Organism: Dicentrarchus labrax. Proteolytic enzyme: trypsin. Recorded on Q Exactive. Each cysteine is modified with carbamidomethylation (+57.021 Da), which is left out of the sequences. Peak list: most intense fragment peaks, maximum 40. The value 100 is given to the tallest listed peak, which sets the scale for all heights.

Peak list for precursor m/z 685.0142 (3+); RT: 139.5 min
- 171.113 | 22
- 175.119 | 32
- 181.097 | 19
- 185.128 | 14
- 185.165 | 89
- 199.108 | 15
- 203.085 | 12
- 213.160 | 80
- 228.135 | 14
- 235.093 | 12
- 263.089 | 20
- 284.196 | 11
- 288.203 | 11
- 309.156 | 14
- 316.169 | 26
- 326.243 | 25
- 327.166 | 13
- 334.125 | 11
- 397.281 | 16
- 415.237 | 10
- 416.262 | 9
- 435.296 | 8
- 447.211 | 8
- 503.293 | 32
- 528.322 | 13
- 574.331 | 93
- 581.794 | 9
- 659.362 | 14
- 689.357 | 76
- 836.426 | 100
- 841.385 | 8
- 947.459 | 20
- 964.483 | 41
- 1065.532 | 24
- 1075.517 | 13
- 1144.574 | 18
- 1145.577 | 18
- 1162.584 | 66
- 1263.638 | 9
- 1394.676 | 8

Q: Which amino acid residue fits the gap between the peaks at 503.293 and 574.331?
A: It works out to 71.038, which fits alanine (A) (residue mass 71.037).

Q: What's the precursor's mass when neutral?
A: The expression (m/z − 1.00728) × 3 evaluates to 2052.021 Da.

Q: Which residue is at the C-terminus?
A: R (arginine).

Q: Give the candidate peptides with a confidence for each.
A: LVLAMMMTPTQFDASQLR (0.99)

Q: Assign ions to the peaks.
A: 171.11 is int. TP-CO | 175.12 is y1 | 181.10 is int. TP-H2O | 185.13 is int. LA | 185.17 is a2 | 199.11 is int. TP | 203.09 is int. AM | 213.16 is b2 | 235.09 is int. MM-CO | 263.09 is int. MM | 284.20 is int. VLA | 288.20 is y2 | 309.16 is int. PTQ-H2O | 316.17 is int. LAM | 326.24 is b3 | 327.17 is int. PTQ | 334.13 is int. AMM | 397.28 is b4 | 415.24 is int. VLAM | 416.26 is y3 | 447.21 is int. LAMM | 503.29 is y4 | 528.32 is b5 | 574.33 is y5 | 581.79 is y10(2+) | 659.36 is b6 | 689.36 is y6 | 836.43 is y7 | 947.46 is y8-NH3 | 964.48 is y8 | 1065.53 is y9 | 1144.57 is y10-H2O | 1145.58 is y10-H2O iso1 | 1162.58 is y10 | 1263.64 is y11 | 1394.68 is y12

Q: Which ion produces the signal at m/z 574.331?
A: It is y5 at m/z 574.331: the last 5 residues (ASQLR), charge 1+.

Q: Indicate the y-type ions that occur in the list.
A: y1, y2, y3, y4, y5, y6, y7, y8, y9, y10, y11 and y12.